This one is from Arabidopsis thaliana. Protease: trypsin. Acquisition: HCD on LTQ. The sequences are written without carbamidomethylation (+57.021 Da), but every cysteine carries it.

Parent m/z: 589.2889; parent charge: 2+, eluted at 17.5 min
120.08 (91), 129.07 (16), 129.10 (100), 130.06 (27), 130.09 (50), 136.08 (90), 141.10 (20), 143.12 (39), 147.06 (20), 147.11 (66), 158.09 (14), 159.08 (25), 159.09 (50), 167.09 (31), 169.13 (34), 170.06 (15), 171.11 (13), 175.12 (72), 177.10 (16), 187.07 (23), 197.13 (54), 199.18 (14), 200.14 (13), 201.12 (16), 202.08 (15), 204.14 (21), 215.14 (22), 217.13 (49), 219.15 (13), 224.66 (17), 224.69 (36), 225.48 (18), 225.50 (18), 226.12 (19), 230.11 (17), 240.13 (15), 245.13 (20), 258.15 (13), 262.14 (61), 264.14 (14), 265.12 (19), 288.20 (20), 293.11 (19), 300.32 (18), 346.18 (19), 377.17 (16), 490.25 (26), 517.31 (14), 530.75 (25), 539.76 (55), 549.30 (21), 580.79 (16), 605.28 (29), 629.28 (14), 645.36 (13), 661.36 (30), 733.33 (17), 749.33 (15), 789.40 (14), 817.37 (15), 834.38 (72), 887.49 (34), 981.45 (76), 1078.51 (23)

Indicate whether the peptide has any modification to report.
None to report.

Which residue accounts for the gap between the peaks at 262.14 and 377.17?
The two peaks differ by 115.03; this matches aspartate (D), residue mass 115.03.

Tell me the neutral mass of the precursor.
In daltons, 1176.563, from (m/z − 1.00728) × 2.

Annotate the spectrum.
129.10 [y1-H2O] | 120.08 [Imm-F] | 981.45 [y8] | 834.38 [y7] | 147.11 [y1] | 262.14 [y2] | 539.76 [y9(2+)] | 197.13 [b2] | 130.09 [y1-NH3] | 169.13 [a2] | 605.28 [y5] | 490.25 [y4] | 530.75 [y9-H2O(2+)] | 1078.51 [y9] | 346.18 [PFT internal] | 733.33 [y6] | 377.17 [y3]

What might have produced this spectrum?
VPFTQDIDDK
Estimated probability: 0.99

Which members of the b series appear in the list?
b2.